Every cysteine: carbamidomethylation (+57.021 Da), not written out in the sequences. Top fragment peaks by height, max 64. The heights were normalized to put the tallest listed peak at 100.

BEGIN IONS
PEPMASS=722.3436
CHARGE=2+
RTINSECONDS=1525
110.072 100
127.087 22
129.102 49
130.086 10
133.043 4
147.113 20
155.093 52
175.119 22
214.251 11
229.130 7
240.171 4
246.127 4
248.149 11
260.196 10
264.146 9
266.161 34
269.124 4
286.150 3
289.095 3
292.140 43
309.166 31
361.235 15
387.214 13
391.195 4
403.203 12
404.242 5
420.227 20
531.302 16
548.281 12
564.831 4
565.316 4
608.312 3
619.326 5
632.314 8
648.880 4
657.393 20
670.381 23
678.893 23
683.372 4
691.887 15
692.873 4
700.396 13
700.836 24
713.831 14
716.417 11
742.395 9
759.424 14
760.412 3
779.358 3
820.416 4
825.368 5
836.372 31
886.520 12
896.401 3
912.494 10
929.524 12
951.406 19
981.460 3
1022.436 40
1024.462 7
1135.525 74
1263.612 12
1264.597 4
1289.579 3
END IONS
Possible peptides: not identified

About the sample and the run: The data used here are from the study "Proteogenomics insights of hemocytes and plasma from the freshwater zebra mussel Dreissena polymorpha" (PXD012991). Taxonomy: Dreissena polymorpha. Protease: trypsin. Acquisition was done on Q Exactive.